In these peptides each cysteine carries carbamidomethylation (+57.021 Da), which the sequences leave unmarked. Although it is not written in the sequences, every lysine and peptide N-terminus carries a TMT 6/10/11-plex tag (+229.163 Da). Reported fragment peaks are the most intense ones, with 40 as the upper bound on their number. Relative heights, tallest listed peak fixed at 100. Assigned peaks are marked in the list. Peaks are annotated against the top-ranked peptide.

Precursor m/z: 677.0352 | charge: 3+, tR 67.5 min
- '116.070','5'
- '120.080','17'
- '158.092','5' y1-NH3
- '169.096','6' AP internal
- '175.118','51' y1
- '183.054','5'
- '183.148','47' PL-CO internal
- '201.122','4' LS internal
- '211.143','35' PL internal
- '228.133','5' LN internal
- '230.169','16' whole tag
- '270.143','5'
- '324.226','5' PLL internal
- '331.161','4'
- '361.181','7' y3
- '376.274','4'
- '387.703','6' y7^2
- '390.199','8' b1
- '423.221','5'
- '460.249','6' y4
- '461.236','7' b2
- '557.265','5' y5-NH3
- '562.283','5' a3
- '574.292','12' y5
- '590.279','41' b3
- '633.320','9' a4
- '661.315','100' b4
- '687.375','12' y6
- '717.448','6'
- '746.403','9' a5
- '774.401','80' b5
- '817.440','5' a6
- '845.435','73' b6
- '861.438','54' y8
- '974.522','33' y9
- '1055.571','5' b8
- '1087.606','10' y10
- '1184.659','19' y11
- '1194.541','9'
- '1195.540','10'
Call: CAEALAPLLSSLNVADR
Confidence: 0.99
Modifications: only the fixed ones | Theoretical neutral mass: 2028.0877 Da | Cleavages seen: 15 of 16 | Protein: Serine/threonine-protein phosphatase 6 regulatory ankyrin repeat subunit C (ANKRD52, Q8NB46) | Protein's organism: Homo sapiens | Order not shown by the fragments: A15-D16

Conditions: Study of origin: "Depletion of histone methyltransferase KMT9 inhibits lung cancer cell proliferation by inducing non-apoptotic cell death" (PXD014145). This sample is of Homo sapiens origin. Experimental condition: strain: A549; material: cells; time: 3 days after transfection; medium: DMEM with 10% fetal calf serum; mixed conditions: siControl and siKMT9alpha knock-down, 4 replicates each. The protease used was trypsin. Acquired on Q Exactive with HCD.